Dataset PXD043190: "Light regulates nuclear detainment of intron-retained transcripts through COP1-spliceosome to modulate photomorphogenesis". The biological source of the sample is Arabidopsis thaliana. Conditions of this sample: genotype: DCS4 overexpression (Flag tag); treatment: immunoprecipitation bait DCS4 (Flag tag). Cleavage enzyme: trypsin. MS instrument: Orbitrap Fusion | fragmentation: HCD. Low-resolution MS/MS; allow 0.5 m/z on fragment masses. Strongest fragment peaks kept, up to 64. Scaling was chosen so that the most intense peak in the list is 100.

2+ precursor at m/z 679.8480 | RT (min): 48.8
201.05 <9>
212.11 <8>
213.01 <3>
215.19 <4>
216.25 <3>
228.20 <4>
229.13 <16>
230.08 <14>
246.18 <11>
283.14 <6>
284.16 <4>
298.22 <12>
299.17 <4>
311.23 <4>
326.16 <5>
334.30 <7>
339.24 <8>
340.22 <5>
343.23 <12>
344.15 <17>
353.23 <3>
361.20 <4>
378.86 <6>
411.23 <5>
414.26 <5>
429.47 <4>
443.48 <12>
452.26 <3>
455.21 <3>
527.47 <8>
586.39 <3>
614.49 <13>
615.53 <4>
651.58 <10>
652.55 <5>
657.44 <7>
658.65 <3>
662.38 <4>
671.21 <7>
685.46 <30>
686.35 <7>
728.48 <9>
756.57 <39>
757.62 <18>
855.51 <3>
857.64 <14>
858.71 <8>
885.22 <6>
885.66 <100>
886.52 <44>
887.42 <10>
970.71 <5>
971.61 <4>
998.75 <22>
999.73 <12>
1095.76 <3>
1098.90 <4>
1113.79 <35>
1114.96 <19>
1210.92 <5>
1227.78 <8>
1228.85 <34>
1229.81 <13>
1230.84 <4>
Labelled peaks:
ion	m/z
y(2)-NH3+	229.13
y(2)+	246.18
y(3)-H2O+ or b(7)++	343.23
y(3)-NH3+	344.15
y(3)+	361.20
b(4)+	414.26
b(9)++	443.48
b(5)+	527.47
b(6)+	614.49
b(6)+ 13C	615.53
b(7)+	685.46
b(7)+ 13C	686.35
y(7)-NH3+ or a(8)+	728.48
b(8)+	756.57
b(8)+ 13C	757.62
a(9)+	857.64
b(9)+	885.66
b(9)+ 13C	886.52
a(10)+	970.71
b(10)+	998.75
b(10)+ 13C	999.73
b(11)-H2O+	1095.76
b(11)+	1113.79
b(11)+ 13C	1114.96
b(12)+	1227.78
Peptide: RAGELSAAEIDNL - 99%
Molecular formula: C56H95N17O22; Calculated monoisotopic mass: 1357.6838 Da; Matched intensity: 65%; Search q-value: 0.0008; Measured neutral mass: 1357.681 Da; Order taken from the database: R1-E4